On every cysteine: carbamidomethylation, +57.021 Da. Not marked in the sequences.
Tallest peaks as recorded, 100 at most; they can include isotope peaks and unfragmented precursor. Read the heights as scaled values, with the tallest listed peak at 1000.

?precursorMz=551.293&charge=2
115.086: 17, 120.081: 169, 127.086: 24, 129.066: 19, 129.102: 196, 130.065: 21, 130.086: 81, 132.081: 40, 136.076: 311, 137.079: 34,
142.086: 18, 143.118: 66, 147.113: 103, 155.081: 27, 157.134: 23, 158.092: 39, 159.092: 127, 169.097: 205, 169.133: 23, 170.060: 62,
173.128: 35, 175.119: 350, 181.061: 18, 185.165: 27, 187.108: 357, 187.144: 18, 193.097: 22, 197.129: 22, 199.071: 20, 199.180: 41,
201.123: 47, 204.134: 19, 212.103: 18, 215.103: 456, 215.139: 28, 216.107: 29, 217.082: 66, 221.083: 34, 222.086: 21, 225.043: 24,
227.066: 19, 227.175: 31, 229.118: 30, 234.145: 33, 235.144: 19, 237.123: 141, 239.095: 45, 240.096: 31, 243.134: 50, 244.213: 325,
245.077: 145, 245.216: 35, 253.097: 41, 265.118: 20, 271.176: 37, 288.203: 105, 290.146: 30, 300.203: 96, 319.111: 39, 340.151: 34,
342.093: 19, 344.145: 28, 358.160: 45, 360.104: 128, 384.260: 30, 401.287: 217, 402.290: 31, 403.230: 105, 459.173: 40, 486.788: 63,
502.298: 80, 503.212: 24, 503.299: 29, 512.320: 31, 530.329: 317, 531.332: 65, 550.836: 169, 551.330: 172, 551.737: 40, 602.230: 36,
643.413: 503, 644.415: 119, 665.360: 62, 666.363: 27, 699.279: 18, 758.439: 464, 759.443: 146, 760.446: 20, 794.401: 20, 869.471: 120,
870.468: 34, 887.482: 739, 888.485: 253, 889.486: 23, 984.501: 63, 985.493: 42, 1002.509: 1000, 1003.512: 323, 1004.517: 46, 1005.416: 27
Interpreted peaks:
y1-17	158.092
y1	175.119
a2	187.108
internal LL-28	199.180
internal DL-28	201.123
b2	215.103
internal LE-28	215.139
b2 13C	216.107
internal DE-28	217.082
internal DE-18	227.066
internal LL	227.175
internal DL	229.118
internal LE	243.134
internal DE	245.077
y2-17	271.176
y2	288.203
internal EDL-18	340.151
internal DED-18	342.093
b3	344.145
internal EDL	358.160
internal DED	360.104
y3-17	384.260
y3	401.287
y3 13C	402.290
b4	459.173
y4-18	512.320
y4	530.329
y4 13C	531.332
y5	643.413
y5 13C	644.415
y6	758.439
y6 13C	759.443
y6 13C2	760.446
y7-18	869.471
y7-18 13C	870.468
y7	887.482
y7 13C	888.485
y7 13C2	889.486
y8-18	984.501
y8	1002.509
y8 13C	1003.512
y8 13C2	1004.517
Match: VDEDLELLR
How sure: 0.99
PTMs: none; Molecular formula: C47H80N12O18; Monoisotopic mass: 1100.5714 Da; Matched intensity: 65%; Bond coverage: 8 of 8; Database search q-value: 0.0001; Measured neutral mass: 1100.571 Da

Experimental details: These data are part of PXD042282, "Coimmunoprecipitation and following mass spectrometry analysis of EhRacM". Sampled organism(s): Entamoeba histolytica HM-1:IMSS. The study asks which proteins bind the Rho small GTPase EhRacM, a negative regulator of macropinocytosis in Entamoeba histolytica. HA-tagged EhRacM and an empty HA vector (mock) were expressed in trophozoites, crosslinked, and immunoprecipitated with anti-HA. Three independent co-IP pairs were analysed by shotgun proteomics. Conditions of this sample: strain: HM-1:IMSS; material: trophozoites; genotype: empty vector (pEhEx-HA mock); treatment: DSP crosslinking; medium: BIS medium; extract: anti-HA co-immunoprecipitation eluate. The proteins were cleaved with trypsin. Acquisition instrument: Orbitrap Fusion Lumos.